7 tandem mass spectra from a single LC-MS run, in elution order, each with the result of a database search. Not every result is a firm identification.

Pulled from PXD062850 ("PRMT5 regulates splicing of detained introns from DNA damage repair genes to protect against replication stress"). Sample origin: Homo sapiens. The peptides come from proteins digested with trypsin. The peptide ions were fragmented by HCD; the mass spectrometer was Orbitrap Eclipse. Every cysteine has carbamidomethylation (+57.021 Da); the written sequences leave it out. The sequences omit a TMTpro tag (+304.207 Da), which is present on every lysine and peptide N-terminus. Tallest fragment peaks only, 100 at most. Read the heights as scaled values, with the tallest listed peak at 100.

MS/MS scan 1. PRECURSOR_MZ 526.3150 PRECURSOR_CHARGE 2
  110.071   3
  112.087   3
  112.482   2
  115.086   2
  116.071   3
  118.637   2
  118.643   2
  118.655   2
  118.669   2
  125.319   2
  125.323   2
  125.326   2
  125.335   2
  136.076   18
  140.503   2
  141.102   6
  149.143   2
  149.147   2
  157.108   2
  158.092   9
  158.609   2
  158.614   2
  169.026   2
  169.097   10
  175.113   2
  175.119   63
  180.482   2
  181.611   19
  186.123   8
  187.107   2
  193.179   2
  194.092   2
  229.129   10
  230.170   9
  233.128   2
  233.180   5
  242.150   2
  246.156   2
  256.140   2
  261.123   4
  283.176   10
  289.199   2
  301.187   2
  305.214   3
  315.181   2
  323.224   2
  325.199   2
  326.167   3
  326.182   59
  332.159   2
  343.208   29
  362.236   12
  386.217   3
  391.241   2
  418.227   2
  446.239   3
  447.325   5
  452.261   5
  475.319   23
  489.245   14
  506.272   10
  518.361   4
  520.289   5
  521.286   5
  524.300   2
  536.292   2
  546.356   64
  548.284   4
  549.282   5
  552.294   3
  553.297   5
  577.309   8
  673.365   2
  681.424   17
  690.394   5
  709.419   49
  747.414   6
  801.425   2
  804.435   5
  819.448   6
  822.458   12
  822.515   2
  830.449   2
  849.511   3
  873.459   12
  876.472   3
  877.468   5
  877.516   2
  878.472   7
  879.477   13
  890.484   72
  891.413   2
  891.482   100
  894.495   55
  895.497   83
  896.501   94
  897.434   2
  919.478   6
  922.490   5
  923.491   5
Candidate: GLAYPAR, near certain
Mass error: +0.7 ppm | Backbone bonds with an ion: 6 of 6 | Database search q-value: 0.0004 | Species: Homo sapiens | Precursor neutral mass: 1050.615 Da
Assigned peaks:
- imm R-NH3, 112.087
- imm Y, 136.076
- y1-H2O, 157.108
- y1-NH3, 158.092
- y1, 175.119
- y2-NH3, 229.129
- y2, 246.156
- cleaved tag, 305.214
- y3-H2O, 325.199
- y3-NH3, 326.182
- int AYP, 332.159
- y3, 343.208
- b1, 362.236
- a2, 447.325
- b2, 475.319
- y4-NH3, 489.245
- y4, 506.272
- a3, 518.361
- b3, 546.356
- y5, 577.309
- y6-NH3, 673.365
- a4, 681.424
- y6, 690.394
- b4, 709.419
- a6, 849.511
- b6, 877.516

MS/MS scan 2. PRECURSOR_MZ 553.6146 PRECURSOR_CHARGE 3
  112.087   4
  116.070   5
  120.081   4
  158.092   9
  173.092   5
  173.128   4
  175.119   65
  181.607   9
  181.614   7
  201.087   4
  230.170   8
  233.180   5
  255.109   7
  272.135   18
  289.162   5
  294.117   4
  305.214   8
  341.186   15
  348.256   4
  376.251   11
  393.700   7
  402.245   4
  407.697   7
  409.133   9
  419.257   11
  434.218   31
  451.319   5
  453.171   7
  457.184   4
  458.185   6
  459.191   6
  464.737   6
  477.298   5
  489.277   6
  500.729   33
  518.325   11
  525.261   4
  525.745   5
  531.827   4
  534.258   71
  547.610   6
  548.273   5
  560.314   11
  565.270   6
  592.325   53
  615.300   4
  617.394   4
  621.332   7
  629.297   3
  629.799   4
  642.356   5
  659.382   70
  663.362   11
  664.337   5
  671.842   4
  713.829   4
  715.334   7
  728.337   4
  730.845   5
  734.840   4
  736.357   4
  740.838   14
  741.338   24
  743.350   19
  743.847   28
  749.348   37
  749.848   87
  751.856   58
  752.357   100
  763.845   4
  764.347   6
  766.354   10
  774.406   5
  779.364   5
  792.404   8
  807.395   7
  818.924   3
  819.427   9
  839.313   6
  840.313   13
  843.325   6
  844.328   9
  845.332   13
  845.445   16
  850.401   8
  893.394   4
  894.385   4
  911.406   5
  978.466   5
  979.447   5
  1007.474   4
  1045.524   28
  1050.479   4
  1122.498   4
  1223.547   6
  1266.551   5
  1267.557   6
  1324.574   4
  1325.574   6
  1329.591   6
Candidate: unassigned
Precursor neutral mass: 1657.822 Da

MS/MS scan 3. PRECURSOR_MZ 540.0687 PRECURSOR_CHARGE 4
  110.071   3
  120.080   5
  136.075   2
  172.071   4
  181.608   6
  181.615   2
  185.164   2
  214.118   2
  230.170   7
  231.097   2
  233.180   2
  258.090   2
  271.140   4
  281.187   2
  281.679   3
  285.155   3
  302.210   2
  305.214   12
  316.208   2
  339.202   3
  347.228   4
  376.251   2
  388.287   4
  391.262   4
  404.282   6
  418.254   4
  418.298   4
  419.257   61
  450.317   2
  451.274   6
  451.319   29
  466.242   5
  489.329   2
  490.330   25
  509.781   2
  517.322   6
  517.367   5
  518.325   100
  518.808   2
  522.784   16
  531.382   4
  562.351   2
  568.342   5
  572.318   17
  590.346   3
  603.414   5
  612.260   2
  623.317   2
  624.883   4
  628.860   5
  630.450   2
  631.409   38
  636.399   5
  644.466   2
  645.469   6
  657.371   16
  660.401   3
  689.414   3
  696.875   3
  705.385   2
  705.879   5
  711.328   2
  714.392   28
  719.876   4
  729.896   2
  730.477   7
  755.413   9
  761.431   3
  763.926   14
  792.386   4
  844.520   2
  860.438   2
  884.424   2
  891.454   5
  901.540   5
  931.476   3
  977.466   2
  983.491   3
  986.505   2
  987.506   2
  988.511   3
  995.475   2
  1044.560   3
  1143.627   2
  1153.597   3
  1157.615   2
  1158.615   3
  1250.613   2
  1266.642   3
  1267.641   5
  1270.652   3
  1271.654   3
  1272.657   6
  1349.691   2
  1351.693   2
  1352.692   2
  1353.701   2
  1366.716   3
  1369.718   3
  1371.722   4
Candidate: NVIVNGLVLASDGQK + a sodium ion in place of a proton (+21.982 Da) (site open), very likely
Species: Homo sapiens | Precursor neutral mass: 2156.246 Da
Assigned peaks:
- int NG, 172.071
- int VN, 214.118
- int VNG, 271.140
- y2-NH3++, 281.679
- int NGL, 285.155
- cleaved tag, 305.214
- a1, 391.262
- b1, 419.257
- y1, 451.319
- y6++, 466.242
- a2, 490.330
- b2, 518.325
- y7++, 522.784
- y2-NH3, 562.351
- y8++, 572.318
- a3, 603.414
- y9++, 628.860
- b3, 631.409
- y3, 636.399
- y10++, 657.371
- y11-H2O++, 705.385
- y11-NH3++, 705.879
- y11++, 714.392
- b4, 730.477
- y12++, 763.926
- b5, 844.520
- y5, 860.438
- b6, 901.540
- y6, 931.476
- y7, 1044.560
- y8, 1143.627

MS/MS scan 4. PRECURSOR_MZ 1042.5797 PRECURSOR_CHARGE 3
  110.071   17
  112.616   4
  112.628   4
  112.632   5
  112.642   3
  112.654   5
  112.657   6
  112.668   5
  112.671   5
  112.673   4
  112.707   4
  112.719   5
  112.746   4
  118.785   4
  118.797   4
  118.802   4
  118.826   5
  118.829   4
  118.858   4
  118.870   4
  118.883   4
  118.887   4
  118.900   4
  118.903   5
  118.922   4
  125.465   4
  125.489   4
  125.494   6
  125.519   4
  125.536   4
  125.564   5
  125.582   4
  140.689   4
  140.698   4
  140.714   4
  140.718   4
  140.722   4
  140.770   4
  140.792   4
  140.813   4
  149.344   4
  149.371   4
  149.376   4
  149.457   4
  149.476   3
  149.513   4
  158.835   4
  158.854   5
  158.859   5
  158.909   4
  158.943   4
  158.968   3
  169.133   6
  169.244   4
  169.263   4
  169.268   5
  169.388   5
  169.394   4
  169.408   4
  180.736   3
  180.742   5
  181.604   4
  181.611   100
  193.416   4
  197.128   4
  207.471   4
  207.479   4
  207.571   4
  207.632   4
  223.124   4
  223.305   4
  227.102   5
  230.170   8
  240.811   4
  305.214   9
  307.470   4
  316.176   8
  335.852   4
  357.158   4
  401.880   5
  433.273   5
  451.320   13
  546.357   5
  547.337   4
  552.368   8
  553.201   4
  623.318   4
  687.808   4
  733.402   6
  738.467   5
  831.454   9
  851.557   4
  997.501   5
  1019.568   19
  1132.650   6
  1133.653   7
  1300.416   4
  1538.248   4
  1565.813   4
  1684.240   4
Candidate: QLDSTIGIHPVCAEVFTTLSVTK selected as M+1, very likely
Backbone bonds with an ion: 8 of 22 | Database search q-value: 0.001 | Species: Homo sapiens | Precursor neutral mass: 3124.717 Da (M+1 peak)
Assigned peaks:
- imm H, 110.071
- cleaved tag, 305.214
- b1, 433.273
- y1, 451.320
- b2, 546.357
- y2, 552.368
- y4, 738.467
- b5-H2O, 831.454
- y5, 851.557
- b7, 1019.568
- b8, 1132.650
- b8 isotope, 1133.653

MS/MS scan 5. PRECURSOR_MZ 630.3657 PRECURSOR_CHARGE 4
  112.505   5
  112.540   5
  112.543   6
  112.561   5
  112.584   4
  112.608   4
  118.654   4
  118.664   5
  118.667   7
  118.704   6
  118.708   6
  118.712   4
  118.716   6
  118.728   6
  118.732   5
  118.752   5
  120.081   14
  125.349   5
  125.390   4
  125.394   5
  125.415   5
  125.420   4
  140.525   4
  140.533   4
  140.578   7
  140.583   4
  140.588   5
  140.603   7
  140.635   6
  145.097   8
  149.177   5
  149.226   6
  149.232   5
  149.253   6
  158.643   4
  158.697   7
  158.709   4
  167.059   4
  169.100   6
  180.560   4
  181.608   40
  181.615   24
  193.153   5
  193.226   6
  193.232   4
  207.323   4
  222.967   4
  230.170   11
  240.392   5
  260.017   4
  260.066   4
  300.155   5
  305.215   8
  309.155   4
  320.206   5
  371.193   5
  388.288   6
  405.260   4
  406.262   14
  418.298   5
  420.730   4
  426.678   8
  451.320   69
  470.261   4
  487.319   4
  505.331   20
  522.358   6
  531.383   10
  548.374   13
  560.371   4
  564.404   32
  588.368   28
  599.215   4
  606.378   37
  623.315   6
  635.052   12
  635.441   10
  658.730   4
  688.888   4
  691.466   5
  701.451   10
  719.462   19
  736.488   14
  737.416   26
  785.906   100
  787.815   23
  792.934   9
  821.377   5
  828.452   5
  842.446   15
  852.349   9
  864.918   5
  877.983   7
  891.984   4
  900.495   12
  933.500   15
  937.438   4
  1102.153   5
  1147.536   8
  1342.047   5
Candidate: TVTIPTQPYQDIVTALK plus a sodium ion in place of a proton (+21.982 Da), site not determined, very likely
Species: Homo sapiens | Precursor neutral mass: 2517.434 Da
Assigned peaks:
- cleaved tag, 305.215
- b1, 406.262
- y1, 451.320
- b2-H2O, 487.319
- b2, 505.331
- y2, 564.404
- b3-H2O, 588.368
- b3, 606.378
- y3, 635.441
- y9++, 688.888
- a4, 691.466
- b4-H2O, 701.451
- b4, 719.462
- y4, 736.488
- y10++, 737.416
- y11-NH3++, 792.934
- y13-NH3++, 891.984
- y13++, 900.495

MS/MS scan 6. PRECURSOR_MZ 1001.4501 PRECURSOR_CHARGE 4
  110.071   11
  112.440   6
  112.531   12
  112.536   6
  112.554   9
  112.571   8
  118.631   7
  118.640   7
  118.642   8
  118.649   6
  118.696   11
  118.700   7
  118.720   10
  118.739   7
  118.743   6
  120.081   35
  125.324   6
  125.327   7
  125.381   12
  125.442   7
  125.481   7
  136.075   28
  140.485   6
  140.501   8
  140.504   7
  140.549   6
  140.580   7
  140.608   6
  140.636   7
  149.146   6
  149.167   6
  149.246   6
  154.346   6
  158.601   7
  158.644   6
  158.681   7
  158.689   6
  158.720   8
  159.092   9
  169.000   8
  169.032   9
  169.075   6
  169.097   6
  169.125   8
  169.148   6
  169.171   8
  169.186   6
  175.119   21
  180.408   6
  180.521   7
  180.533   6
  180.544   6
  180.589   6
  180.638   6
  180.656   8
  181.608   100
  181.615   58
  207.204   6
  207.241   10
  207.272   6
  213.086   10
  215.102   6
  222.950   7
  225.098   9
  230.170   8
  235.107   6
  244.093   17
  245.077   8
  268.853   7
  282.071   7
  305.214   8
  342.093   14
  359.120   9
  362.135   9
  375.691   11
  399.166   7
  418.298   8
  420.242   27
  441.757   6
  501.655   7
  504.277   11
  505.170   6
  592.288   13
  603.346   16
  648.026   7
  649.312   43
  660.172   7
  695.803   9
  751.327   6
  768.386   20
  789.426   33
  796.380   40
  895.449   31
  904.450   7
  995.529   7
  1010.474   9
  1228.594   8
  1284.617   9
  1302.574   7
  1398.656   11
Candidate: N(+0.98)GDGFVDQDEYIADMFSHEENGPEPDWVLSER, very likely
Mass error: +5.4 ppm | Backbone bonds with an ion: 13 of 31 | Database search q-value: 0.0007 | Species: Homo sapiens | Precursor neutral mass: 4001.771 Da
Assigned peaks:
- imm H, 110.071
- imm F, 120.081
- imm Y, 136.075
- imm W, 159.092
- y1, 175.119
- cleaved tag, 305.214
- int DQD, 359.120
- int PDW, 399.166
- b1, 420.242
- y4, 504.277
- b3, 592.288
- y5, 603.346
- b4, 649.312
- a5, 768.386
- y6, 789.426
- b5, 796.380
- b6, 895.449
- y7, 904.450
- b7, 1010.474
- y11, 1284.617
- y22-NH3++, 1302.574
- y12, 1398.656

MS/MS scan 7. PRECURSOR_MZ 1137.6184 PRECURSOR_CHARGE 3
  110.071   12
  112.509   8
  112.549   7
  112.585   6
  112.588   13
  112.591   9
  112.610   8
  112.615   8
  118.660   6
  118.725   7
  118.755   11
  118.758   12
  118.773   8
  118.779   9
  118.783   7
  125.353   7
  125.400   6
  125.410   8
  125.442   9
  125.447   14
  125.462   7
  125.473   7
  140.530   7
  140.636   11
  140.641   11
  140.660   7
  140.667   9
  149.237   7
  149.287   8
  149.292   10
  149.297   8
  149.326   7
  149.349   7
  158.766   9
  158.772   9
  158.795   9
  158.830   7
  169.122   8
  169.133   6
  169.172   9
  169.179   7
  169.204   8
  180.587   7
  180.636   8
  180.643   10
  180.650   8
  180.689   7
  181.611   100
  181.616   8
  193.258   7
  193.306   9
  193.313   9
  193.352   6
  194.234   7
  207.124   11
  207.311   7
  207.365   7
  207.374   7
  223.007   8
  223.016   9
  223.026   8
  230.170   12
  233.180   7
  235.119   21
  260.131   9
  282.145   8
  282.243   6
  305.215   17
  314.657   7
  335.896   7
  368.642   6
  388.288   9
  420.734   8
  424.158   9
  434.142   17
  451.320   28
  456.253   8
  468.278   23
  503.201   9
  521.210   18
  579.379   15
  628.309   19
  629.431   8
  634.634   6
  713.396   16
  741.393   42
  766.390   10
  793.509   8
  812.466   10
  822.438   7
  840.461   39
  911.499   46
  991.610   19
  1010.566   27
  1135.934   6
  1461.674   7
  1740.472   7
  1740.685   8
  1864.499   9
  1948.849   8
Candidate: YCLVAVPHGNDIASLFELDPTTLQK selected as M+1, very likely
Backbone bonds with an ion: 11 of 24 | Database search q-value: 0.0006 | Species: Homo sapiens | Precursor neutral mass: 3409.833 Da (M+1 peak)
Assigned peaks:
- imm H, 110.071
- cleaved tag, 305.215
- int HGND, 424.158
- y1, 451.320
- b1, 468.278
- int PHGND, 521.210
- y2, 579.379
- b2, 628.309
- a3, 713.396
- b3, 741.393
- y4, 793.509
- a4, 812.466
- b12++, 822.438
- b4, 840.461
- b5, 911.499
- y6, 991.610
- b6, 1010.566